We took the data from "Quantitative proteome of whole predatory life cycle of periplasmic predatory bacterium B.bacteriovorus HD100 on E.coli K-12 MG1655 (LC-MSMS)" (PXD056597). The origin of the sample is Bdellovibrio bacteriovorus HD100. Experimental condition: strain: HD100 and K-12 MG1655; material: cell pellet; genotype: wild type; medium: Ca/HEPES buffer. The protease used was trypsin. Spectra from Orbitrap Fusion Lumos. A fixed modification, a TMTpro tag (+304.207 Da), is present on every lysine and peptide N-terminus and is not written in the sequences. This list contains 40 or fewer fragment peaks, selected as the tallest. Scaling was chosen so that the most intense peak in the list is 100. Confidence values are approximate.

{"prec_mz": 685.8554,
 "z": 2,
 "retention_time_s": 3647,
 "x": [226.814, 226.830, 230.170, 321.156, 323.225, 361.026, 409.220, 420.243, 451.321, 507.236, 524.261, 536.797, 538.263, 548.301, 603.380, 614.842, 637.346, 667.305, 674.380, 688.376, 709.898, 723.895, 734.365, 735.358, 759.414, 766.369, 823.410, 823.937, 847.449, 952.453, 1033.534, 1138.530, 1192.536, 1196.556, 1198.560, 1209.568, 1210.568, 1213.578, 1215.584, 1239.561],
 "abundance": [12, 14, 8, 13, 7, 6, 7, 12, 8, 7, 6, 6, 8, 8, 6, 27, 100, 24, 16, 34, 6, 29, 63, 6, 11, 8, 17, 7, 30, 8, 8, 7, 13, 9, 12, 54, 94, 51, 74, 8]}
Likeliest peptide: NEADLWYR
Estimated confidence: firm
Modified residues: only the fixed ones; Molecular formula: C56[13C]7H92N14[15N]2O18; Cleavages seen: 5 of 7; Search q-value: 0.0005; From protein: Adventurous gliding motility protein U (agmU, Q6MMZ1); Location: 76-83; Protein's organism: Bdellovibrio bacteriovorus
Fragment assignments: 524.261 y3, 637.346 y4, 823.410 y6, 952.453 y7, 548.301 b2, 734.365 b4, 847.449 b5, 1033.534 b6, 321.156 y2-NH3, 507.236 y3-NH3